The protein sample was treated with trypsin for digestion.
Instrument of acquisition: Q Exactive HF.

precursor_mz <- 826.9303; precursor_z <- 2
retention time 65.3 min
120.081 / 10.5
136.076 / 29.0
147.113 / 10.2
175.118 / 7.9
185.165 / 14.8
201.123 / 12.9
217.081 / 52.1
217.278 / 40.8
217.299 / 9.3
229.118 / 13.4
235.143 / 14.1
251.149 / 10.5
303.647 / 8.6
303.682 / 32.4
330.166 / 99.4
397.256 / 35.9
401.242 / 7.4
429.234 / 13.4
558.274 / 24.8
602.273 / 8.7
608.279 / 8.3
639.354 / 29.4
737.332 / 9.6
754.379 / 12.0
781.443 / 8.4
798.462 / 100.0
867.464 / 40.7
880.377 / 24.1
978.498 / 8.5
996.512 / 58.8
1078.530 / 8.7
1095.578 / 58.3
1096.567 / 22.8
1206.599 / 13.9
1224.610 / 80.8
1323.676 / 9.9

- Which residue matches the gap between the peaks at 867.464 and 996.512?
  The distance between the peaks is 129.048, which fits the residue mass of glutamate (E), 129.043.

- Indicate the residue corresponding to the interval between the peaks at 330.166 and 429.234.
  The observed gap, 99.068, agrees with the residue mass of valine (V), 99.068.

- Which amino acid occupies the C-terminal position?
  Lysine (K).

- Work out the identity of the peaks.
  147.113 y1 +K, 397.256 y3 +HL, 639.354 y6 +NGA, 754.379 y7 +D, 867.464 y8 +L, 996.512 y9 +E, 1095.578 y10 +V, 1224.610 y11 +E, 1323.676 y12 +V, 217.081 b2 +TD, 330.166 b3 +L, 429.234 b4 +V, 558.274 b5 +E, 978.498 y9-H2O, 1206.599 y11-H2O, 201.123 internal DL-CO, 229.118 internal DL, 251.149 internal HL

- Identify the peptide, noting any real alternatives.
  TDLVEVELDNGAHLK, probability 0.99

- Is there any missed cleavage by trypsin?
  It has none.

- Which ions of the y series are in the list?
  y1, y3, y6, y7, y8, y9, y10, y11 and y12.